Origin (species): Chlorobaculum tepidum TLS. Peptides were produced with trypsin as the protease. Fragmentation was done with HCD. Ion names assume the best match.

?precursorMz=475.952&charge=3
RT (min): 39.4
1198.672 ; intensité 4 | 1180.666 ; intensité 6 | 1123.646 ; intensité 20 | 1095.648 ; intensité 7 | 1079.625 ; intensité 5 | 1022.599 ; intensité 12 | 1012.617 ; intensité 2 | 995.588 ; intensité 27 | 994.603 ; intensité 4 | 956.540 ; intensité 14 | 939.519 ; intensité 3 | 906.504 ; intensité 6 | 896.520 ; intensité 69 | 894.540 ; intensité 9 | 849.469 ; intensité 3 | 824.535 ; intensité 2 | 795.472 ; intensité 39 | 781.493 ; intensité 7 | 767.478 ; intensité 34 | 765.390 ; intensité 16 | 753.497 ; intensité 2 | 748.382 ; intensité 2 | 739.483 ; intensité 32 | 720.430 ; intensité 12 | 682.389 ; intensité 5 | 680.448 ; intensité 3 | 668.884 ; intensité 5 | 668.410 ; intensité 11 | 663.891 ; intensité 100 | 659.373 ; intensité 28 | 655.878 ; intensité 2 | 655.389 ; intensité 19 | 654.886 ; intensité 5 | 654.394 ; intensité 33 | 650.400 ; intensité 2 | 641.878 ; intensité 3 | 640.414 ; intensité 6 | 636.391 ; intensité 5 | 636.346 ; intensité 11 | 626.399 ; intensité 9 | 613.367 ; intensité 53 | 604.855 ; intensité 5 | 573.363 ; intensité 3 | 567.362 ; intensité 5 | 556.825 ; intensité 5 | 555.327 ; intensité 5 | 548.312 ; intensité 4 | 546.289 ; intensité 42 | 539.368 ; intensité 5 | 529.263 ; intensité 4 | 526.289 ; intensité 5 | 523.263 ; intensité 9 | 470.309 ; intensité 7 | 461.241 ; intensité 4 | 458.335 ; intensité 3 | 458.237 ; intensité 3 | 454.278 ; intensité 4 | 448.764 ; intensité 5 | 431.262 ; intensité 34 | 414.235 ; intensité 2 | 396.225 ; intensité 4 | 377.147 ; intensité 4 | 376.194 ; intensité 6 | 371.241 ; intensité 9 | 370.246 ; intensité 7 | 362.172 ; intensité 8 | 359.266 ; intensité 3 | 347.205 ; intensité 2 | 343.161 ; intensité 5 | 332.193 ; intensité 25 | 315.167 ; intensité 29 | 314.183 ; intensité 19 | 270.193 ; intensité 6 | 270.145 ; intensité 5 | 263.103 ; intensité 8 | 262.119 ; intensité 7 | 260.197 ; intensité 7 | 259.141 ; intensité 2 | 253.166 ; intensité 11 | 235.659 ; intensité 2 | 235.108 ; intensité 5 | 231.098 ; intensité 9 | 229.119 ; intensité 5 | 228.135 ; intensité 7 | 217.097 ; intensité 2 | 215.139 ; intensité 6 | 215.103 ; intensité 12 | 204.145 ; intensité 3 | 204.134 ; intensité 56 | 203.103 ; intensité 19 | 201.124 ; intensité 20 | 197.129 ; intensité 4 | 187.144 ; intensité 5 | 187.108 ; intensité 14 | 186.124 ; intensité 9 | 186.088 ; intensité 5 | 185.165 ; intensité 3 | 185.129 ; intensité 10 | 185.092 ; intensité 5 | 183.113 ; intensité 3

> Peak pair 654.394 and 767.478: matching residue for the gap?
The interval measures 113.084 and matches leucine or isoleucine (L/I), residue mass 113.084.

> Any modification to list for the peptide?
Negative.

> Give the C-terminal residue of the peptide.
Lysine, symbol K.

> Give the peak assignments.
204.13 (y2) | 332.19 (y3) | 431.26 (y4) | 546.29 (y5) | 659.37 (y6) | 956.54 (y9) | 556.83 (y10++) | 613.37 (y11++) | 663.89 (y12++) | 201.12 (b2) | 470.31 (b4) | 235.66 (b4++) | 567.36 (b5) | 654.39 (b6) | 767.48 (b7) | 995.59 (b9) | 186.12 (y2-H2O) | 187.11 (y2-NH3) | 314.18 (y3-H2O) | 315.17 (y3-NH3) | 414.24 (y4-NH3) | 529.26 (y5-NH3) | 939.52 (y9-NH3) | 548.31 (y10-NH3++) | 604.86 (y11-NH3++) | 654.89 (y12-H2O++) | 183.11 (b2-H2O) | 539.37 (a5) | 626.40 (a6) | 739.48 (a7) | 185.09 (internal PS) | 186.09 (internal QG) | 187.14 (internal TL-CO) | 197.13 (internal TL-H2O) | 215.10 (internal DV) | 215.14 (internal TL) | 228.14 (internal VQ) | 229.12 (internal LD) | 270.19 (internal LR) | 343.16 (internal DVQ) | 371.24 (internal TLR) | 454.28 (internal LRPS) | 526.29 (internal PSILD)

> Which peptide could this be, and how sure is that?
- VTLRPSILDVQGK, high
Probably co-isolated: TEFDVVLK (2+, m/z 475.76): 231.10 (b2) | 260.20 (y2) | 359.27 (y3) | 458.34 (y4) | 573.36 (y5) | 720.43 (y6) | 849.47 (y7)